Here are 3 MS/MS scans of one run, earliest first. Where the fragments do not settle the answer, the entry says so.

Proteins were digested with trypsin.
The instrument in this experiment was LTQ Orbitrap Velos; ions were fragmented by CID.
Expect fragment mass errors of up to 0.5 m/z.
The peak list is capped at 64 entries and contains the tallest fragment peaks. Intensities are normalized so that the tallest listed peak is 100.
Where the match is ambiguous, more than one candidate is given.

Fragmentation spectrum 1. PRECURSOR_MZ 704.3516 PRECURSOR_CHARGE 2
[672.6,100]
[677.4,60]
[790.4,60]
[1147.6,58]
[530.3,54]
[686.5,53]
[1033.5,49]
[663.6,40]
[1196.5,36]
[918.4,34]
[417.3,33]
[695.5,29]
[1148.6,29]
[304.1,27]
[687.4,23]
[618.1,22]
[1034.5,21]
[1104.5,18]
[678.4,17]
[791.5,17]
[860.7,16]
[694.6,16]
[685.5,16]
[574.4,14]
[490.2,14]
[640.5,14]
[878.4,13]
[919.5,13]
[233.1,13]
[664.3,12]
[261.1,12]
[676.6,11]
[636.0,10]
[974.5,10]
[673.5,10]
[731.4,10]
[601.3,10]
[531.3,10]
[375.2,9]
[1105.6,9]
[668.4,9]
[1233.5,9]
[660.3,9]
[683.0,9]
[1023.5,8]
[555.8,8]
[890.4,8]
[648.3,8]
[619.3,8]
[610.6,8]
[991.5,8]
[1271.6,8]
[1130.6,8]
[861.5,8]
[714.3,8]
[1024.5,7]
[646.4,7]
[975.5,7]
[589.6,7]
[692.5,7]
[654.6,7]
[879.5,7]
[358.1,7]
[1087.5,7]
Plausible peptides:
1) M(+15.99)LNDQLM(+15.99)LLER - 99%
Formula: C58H102N16O20S2 | Measured neutral mass: 1406.689 Da
Ions assigned:
mz,ion
304.1,y2 +ER
417.3,y3 +L
530.3,y4 +L
677.4,y5 +M(+15.99)
790.4,y6 +L
918.4,y7 +Q
1033.5,y8 +D
1147.6,y9 +N
574.4,y9^2
261.1,b2 +M(+15.99)L
375.2,b3 +N
490.2,b4 +D
618.1,b5 +Q
731.4,b6 +L
878.4,b7 +M(+15.99)
991.5,b8 +L
1104.5,b9 +L
1233.5,b10 +E
660.3,y5-NH3
1130.6,y9-NH3
358.1,b3-NH3
601.3,b5-NH3
714.3,b6-NH3
861.5,b7-NH3
974.5,b8-NH3
1087.5,b9-NH3
233.1,a2
695.5,precursor-H2O^2
531.3,y4 13C
619.3,b5 13C
678.4,y5 13C
791.5,y6 13C
879.5,b7 13C
919.5,y7 13C
975.5,b8-NH3 13C
1034.5,y8 13C
1105.6,b9 13C
1148.6,y9 13C

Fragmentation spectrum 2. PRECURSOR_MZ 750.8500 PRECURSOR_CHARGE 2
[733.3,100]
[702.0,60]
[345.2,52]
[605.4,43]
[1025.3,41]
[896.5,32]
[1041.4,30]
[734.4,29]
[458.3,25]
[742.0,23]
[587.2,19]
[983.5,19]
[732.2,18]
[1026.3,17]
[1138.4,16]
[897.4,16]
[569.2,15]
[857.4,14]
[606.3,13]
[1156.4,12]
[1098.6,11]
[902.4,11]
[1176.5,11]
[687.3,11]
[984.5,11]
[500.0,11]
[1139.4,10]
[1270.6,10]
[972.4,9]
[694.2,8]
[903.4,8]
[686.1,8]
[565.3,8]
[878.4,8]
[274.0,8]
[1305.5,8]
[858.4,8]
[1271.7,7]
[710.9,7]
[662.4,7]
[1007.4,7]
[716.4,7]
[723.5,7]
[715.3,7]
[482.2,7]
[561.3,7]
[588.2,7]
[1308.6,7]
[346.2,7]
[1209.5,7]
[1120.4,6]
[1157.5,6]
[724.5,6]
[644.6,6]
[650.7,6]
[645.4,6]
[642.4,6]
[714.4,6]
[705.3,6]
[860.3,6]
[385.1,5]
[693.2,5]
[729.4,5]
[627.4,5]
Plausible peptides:
1) ETGDDSYQFIAVR - 99%
Formula: C65H97N17O24 | Measured neutral mass: 1499.685 Da
Ions assigned:
mz,ion
345.2,y3 +AVR
458.3,y4 +I
605.4,y5 +F
733.3,y6 +Q
896.5,y7 +Y
983.5,y8 +S
1098.6,y9 +D
1270.6,y11 +GD
1156.4,b10
716.4,y6-NH3
385.1,b4-H2O
500.0,b5-H2O
587.2,b6-H2O
1138.4,b10-H2O
1209.5,b11-H2O
1308.6,b12-H2O
742.0,precursor-H2O^2
606.3,y5 13C
734.4,y6 13C
897.4,y7 13C
984.5,y8 13C
1157.5,b10 13C
1271.7,y11 13C

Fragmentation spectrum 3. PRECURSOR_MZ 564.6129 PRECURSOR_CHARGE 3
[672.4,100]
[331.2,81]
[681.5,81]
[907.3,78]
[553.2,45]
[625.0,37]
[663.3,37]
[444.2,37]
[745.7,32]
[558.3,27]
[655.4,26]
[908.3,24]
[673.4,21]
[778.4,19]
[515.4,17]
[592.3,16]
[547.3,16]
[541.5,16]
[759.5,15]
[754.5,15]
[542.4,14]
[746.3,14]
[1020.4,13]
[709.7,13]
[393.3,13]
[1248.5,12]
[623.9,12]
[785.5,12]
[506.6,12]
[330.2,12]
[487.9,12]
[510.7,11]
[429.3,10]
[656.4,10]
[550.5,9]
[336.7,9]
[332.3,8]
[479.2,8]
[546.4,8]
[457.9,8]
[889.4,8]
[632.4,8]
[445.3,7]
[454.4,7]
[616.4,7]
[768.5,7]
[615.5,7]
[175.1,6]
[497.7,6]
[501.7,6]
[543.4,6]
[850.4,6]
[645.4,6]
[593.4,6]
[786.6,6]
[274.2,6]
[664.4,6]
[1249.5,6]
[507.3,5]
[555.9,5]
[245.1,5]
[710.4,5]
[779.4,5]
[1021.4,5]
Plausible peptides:
1) (+42.01)-DSFSALQVIEDNGVR - 80%
2) (+42.01)-DSFSALQVEIDNGVR - 5%
The order of two neighbouring residues is in doubt.
Measured neutral mass: 1690.817 Da
Ions assigned (best match):
mz,ion
175.1,y1 +R
274.2,y2 +V
331.2,y3 +G
515.4,y9^2
245.1,b2 +(+42.01)-DS
479.2,b4 +FS
663.3,b6 +AL
681.5,b12^2
709.7,b13^2 +G
645.4,b6-H2O
672.4,b12-H2O^2
664.4,b6 13C